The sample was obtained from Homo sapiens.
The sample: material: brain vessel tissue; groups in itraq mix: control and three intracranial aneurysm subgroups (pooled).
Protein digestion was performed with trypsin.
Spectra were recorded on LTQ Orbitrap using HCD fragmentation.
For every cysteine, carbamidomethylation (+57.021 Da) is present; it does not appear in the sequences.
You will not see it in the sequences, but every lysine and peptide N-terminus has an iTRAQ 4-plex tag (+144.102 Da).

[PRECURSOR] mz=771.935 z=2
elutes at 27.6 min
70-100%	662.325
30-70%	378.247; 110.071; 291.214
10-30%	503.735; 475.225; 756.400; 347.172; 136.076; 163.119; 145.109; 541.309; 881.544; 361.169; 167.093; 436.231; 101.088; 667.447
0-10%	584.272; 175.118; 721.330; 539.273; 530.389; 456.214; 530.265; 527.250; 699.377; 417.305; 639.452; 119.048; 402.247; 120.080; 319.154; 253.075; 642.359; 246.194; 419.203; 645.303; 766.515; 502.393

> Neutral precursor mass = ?
Evaluating 2 × (m/z − 1.00728) gives 1541.855 Da.

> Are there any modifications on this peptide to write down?
No, there is none to report.

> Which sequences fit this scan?
KLHVDPENFR
Assignment confidence: confident

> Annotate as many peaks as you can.
  662.325 y5
  110.071 imm. H
  145.109 whole tag
  881.544 b5
  436.231 y3
  667.447 b3
  175.118 y1
  530.389 b2
  417.305 b1
  639.452 a3
  120.080 imm. F
  419.203 y3-NH3
  645.303 y5-NH3
  766.515 b4
  502.393 a2

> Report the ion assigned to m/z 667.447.
It is b3 at m/z 667.447: the first 3 residues (KLH), charge 1+.

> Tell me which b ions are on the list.
b1, b2, b3, b4 and b5.